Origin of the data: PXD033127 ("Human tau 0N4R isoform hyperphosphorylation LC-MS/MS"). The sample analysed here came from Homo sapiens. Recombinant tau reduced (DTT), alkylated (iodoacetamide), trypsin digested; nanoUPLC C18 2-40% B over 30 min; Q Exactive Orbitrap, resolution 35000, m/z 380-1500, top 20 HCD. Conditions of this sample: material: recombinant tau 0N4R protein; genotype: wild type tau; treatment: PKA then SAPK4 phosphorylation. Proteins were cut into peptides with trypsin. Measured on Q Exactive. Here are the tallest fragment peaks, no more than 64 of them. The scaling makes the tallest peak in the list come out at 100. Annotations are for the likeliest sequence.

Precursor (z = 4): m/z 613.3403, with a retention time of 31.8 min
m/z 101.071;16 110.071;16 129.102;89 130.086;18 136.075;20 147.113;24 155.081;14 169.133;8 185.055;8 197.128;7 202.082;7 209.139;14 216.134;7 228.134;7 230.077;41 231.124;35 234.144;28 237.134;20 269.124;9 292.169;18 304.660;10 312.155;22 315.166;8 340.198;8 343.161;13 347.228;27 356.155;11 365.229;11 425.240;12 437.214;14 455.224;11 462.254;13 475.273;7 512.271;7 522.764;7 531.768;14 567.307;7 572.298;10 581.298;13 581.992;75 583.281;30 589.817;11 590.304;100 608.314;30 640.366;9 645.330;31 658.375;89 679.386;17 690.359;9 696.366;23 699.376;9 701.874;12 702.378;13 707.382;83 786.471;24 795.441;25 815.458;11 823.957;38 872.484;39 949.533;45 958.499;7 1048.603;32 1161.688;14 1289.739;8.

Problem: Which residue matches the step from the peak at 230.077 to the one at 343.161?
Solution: The match is leucine or isoleucine (L/I): gap 113.084, residue mass 113.084.

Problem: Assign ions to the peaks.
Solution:
mz,ion
147.113,y(1)
234.144,y(2)
347.228,y(3)
462.254,y(4)
658.375,y(6)
786.471,y(7)
949.533,y(8)
475.273,y(8)²⁺
1048.603,y(9)
1161.688,y(10)
1289.739,y(11)
795.441,y(15)²⁺
823.957,y(16)²⁺
872.484,y(17)²⁺
581.992,y(17)³⁺
230.077,b(2)
343.161,b(3)
608.314,b(5)
304.660,b(5)²⁺
707.382,b(6)
531.768,b(11)²⁺
581.298,b(12)²⁺
645.330,b(13)²⁺
701.874,b(14)²⁺
129.102,y(1)-H2O
130.086,y(1)-NH3
216.134,y(2)-H2O
640.366,y(6)-H2O
590.304,b(5)-H2O
690.359,b(6)-NH3
522.764,b(11)-H2O²⁺
572.298,b(12)-H2O²⁺
202.082,a(2)
315.166,a(3)
679.386,a(6)
155.081,int(PG)
169.133,int(VP-CO)
197.128,int(VP)
209.139,int(HV-CO)
228.134,int(NI)
237.134,int(HV)
269.124,int(PGGG)
312.155,int(PVD)
356.155,int(PGGGS)
365.229,int(KHV)
425.240,int(PVDL)
455.224,int(PGGGSV)
512.271,int(PVDLS)
101.071,imm(Q)
110.071,imm(H)
136.075,imm(Y)
702.378,b(14)²⁺+i

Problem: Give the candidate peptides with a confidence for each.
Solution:
* DNIKHVPGGGSVQIVYKPVDLSK | 0.99

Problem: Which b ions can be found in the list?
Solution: b2, b3, b5, b6, b11, b12, b13 and b14.

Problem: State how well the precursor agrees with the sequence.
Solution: Expected m/z 613.3405; deviation -0.3 ppm.

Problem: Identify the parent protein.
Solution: Microtubule-associated protein tau (MAPT, P10636), residues 612 to 634.

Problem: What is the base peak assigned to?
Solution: m/z 590.304 is labelled b(5)-H2O, which refers to the first 5 residues (DNIKH), charge 1+ after loss of water.